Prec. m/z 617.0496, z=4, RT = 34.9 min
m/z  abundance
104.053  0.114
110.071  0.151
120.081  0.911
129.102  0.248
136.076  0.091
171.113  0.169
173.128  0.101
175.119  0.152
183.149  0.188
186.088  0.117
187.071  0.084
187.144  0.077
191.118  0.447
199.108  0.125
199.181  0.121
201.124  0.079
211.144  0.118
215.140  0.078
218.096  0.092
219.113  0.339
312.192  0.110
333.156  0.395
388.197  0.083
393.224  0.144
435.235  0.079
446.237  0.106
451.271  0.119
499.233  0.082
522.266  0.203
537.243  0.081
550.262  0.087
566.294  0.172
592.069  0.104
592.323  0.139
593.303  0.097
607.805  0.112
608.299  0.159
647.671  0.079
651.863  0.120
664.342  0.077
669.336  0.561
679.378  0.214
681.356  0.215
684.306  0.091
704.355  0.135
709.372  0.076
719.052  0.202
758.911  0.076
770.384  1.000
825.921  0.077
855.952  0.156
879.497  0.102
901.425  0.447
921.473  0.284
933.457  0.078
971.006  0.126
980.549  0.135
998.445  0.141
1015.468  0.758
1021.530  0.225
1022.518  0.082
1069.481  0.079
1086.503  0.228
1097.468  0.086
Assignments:
| m/z | ion |
|---|---|
| 446.24 | y5+ |
| 593.30 | y6+ |
| 664.34 | y7+ |
| 704.36 | y13++ |
| 825.92 | y15++ |
| 187.07 | b2+ |
| 537.24 | b6+ |
| 684.31 | b7+ |
| 901.43 | b16++ |
| 129.10 | y1-H2O+ |
| 104.05 | imm(M) |
| 110.07 | imm(H) |
| 120.08 | imm(F) |
Candidate: DAAHAAFMDKMVRDELAFAGNGK - 90%
PTMs: none | Monoisotopic mass: 2464.1627 Da | From protein: Alpha-N-acetylglucosaminidase (Amuc_1220, B2URG0) | Observed mass: 2464.169 Da | Order not shown by the fragments: D1-A2, A3-A6, D9-K10, M11-L16, A19-K23
Further peaks fit a co-eluting peptide: TPIITVMGHVDHGKTSLLDYIR [z=4] - y1+ 175.12, b2+ 199.11, b3+ 312.19, y4+ 566.29, y5+ 679.38, y7+ 879.50

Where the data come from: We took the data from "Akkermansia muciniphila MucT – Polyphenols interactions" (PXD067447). Origin (species): Akkermansia muciniphila ATCC BAA-835. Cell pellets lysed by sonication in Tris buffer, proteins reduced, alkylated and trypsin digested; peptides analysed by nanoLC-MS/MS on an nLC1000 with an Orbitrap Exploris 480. Protease: trypsin. Tandem mass spectra were obtained on Orbitrap Exploris 480 by means of HCD fragmentation.